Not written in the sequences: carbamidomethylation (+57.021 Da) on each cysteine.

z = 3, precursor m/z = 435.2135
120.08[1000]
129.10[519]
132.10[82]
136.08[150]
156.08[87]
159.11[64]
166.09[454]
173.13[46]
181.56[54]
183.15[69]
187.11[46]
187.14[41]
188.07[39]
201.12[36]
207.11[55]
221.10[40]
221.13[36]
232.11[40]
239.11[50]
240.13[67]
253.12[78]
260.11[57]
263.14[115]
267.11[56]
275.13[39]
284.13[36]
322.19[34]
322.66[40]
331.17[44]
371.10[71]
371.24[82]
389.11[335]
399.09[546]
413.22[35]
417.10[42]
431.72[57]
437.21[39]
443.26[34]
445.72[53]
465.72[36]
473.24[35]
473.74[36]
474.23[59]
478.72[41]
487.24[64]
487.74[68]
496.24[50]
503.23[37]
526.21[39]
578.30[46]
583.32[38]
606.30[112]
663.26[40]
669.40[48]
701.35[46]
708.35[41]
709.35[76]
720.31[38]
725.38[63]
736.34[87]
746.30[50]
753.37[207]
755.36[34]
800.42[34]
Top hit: KVCVEHHTFF
How sure: strong, 90%
Modified residues: only the fixed ones
Precursor error: +0.6 ppm
Share of listed intensity explained: 34%
Bond coverage: 4 of 9
Precursor neutral mass: 1302.619 Da
Identified fragments:
120.08	immonium F
166.09	y1
437.21	b7-NH3++
445.72	b7++
487.24	b8-H2O++
487.74	b8-NH3++
496.24	b8++
526.21	int. CVEH
725.38	a6
736.34	b6-NH3
753.37	b6

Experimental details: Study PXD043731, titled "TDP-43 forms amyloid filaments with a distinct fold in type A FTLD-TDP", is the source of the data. Sample organism: Homo sapiens. Proteins were subjected to digestion with chymotrypsin. The fragmentation method was HCD, and the measurements were made on Orbitrap Eclipse.